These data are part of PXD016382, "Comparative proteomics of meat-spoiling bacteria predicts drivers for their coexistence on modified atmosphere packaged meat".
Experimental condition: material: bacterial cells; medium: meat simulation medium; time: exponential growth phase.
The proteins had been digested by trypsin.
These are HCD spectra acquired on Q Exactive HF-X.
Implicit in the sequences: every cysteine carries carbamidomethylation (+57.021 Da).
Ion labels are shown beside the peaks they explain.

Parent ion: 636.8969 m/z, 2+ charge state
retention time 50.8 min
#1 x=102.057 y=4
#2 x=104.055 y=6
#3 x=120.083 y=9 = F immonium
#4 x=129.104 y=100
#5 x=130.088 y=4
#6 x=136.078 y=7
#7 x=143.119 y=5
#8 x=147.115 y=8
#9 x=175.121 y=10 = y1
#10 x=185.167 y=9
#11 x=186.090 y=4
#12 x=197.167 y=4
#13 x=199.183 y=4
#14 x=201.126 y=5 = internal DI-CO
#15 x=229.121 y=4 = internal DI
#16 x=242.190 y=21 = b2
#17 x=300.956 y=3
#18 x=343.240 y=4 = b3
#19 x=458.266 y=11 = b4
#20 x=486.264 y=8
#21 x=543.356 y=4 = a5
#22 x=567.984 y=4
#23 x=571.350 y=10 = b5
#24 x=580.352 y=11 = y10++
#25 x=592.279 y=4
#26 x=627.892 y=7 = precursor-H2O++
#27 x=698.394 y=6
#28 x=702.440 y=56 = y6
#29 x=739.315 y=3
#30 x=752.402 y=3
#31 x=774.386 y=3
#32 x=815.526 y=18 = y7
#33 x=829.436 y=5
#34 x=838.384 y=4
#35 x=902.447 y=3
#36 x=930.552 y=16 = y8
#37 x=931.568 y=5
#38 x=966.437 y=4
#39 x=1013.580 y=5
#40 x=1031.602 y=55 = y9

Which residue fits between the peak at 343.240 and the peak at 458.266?
A difference of 115.026 is observed; it matches aspartate (D), residue mass 115.027.

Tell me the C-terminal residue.
R (arginine).

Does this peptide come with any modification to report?
None.

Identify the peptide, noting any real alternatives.
IKTDIPAVFIR
Confidence: 99%

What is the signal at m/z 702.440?
The signal at m/z 702.440 is annotated y6: the last 6 residues (PAVFIR), charge 1+.

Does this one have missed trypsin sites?
Total missed: 1 (after K2).

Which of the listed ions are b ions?
b2, b3, b4 and b5.